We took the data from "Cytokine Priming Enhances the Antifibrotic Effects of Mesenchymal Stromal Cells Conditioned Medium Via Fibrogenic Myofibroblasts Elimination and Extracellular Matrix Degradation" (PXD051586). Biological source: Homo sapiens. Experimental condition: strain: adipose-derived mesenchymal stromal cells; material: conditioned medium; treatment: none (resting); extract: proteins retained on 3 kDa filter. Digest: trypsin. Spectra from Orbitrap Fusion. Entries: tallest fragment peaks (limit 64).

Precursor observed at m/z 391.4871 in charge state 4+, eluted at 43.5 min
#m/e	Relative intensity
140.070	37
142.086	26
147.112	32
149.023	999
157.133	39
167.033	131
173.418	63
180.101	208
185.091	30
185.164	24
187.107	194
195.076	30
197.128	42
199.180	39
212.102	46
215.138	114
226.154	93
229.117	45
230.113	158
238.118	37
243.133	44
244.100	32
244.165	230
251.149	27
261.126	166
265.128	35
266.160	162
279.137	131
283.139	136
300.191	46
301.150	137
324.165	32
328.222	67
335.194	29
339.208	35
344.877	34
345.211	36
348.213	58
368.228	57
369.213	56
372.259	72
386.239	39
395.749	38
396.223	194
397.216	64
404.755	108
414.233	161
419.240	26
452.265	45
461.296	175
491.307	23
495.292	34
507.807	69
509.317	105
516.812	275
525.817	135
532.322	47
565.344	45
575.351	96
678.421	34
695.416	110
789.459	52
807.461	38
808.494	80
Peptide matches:
  QTALVELLK[+58.0055]HKPK: 0.75
  something unlisted: 0.25
Neutral mass: 1561.919 Da
Peak identities: y1 = 147.11 | b2-H2O = 212.10 | y2-H2O = 226.15 | b2 = 230.11 | y2 = 244.17 | b3-H2O = 283.14 | b3 = 301.15 | y5++ = 348.21 | y3 = 372.26 | a4 = 386.24 | b4-H2O = 396.22 | y6++ = 404.76 | b4 = 414.23 | y7++ = 461.30 | y4-H2O = 491.31 | b5-H2O = 495.29 | y4 = 509.32 | y8-H2O++ = 516.81 | y8++ = 525.82 | internal LK[+58.0055]HK = 565.34 | y9++ = 575.35 | y5 = 695.42 | y6 = 808.49